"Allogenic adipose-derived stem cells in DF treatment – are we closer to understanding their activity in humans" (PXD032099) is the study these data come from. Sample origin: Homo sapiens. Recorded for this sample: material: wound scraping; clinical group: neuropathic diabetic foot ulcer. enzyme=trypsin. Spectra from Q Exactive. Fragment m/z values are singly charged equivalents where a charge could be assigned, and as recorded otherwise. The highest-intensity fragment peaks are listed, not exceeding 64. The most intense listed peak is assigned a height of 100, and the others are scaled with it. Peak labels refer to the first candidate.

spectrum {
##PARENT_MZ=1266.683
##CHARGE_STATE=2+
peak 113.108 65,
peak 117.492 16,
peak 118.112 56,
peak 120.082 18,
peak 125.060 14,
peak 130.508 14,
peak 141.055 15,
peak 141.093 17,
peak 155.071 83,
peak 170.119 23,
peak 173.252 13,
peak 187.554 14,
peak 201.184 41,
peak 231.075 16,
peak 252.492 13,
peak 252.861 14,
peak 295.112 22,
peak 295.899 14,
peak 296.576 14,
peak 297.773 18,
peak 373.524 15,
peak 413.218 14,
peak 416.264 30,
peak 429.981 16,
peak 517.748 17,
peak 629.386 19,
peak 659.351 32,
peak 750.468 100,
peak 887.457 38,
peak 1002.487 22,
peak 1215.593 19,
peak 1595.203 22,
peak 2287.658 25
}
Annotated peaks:
y3+ 416.264
Match: [iTRAQ4plex]-VEDLSTC[Carbamidomethyl]NDLIAK[iTRAQ4plex]HGTALQR selected as M+3
Confidence in the match: 60%
Close rivals: [iTRAQ4plex]-ELSRIPMPVNFNEPLSM[Oxidation]LQR selected as M+1 [10%]; something else [30%]
The evidence is split between these peptides.
Measured neutral mass: 2531.351 Da (M+3 peak)